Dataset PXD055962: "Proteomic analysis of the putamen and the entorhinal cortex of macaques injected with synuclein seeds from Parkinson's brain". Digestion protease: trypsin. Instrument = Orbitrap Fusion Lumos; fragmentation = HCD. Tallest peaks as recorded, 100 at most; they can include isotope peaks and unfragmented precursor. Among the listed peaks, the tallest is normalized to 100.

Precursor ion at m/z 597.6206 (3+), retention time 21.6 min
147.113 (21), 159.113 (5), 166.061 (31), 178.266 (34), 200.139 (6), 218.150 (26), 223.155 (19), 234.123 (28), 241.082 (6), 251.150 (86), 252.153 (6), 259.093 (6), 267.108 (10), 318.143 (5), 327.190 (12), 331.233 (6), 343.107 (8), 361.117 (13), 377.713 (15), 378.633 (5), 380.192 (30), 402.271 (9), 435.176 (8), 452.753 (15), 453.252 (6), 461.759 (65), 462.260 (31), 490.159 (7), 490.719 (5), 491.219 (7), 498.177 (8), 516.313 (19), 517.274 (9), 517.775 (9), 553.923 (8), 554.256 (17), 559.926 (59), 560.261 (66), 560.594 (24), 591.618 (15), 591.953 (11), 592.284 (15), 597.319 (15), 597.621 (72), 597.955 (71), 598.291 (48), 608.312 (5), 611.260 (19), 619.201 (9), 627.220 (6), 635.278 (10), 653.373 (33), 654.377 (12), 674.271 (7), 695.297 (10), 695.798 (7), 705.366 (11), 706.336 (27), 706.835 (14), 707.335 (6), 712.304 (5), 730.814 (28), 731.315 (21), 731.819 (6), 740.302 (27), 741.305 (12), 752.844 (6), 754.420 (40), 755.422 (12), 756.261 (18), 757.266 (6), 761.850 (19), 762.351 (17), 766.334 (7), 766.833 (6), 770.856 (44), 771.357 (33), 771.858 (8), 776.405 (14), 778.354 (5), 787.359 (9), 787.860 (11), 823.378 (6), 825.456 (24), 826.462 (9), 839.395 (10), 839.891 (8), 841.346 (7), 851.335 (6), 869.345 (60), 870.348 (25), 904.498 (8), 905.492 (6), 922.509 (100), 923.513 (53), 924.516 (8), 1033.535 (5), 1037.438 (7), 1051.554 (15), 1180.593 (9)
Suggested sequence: IHEGC[Propionamide]EEPATHNALAK
Posterior probability: 90%
Theoretical neutral mass: 1789.8417 Da
Explained intensity: 84%
Cleavages seen: 14 of 15
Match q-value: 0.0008
Source protein: Clathrin heavy chain (CLTC, A0A096P4W8)
Observed mass: 1789.840 Da
Order not shown by the fragments: G4-C5
Labelled peaks:
ion	m/z
y9	922.509
b2	251.150
parent^3+	597.621
parent^3+ iso1	597.955
y15^3+ iso1	560.261
y9^2+	461.759
b7	869.345
y15^3+	559.926
y9 iso1	923.513
parent^3+ iso2	598.291
y14^2+	770.856
y7	754.420
y6	653.373
y14^2+ iso1	771.357
y9^2+ iso1	462.260
b3	380.192
b13^2+	730.814
y13^2+	706.336
b6	740.302
y2	218.150
b7 iso1	870.348
y8	825.456
y15^3+ iso2	560.594
b13^2+ iso1	731.315
y1	147.113
b5	611.260
y5	516.313
a2	223.155
y14-H2O^2+	761.850
y14-H2O^2+ iso1	762.351
parent-H2O^3+	591.618
y9-H2O^2+	452.753
y10	1051.554
y7^2+	377.713
internal-PATHNA	592.284
y13^2+ iso1	706.835
internal-EGC[Propionamide]	361.117
y6 iso1	654.377
y7 iso1	755.422
b6 iso1	741.305
y6^2+	327.190
b14^2+ iso1	787.860
parent-H2O^3+ iso1	591.953
b12^2+	695.297
internal-HE	267.108
y10-H2O^2+	517.274
y8 iso1	826.462
y4	402.271
y10-H2O^2+ iso1	517.775
b14^2+	787.359
y11	1180.593
b7^2+	435.176
internal-EGC[Propionamide]-H2O	343.107
y14^2+ iso2	771.858
y9-H2O	904.498
internal-HEGC[Propionamide]	498.177
y9 iso2	924.516
b12^2+ iso1	695.798
a7	841.346
b9	1037.438
internal-EGC[Propionamide]E	490.159
y13^2+ iso2	707.335
internal-EE	259.093
b2 iso1	252.153
y2-H2O	200.139
y3	331.233
y9-H2O^2+ iso1	453.252
b13^2+ iso2	731.819
b7-H2O	851.335
internal-EE-H2O	241.082
a6	712.304
b14-H2O^2+	778.354
y10-H2O	1033.535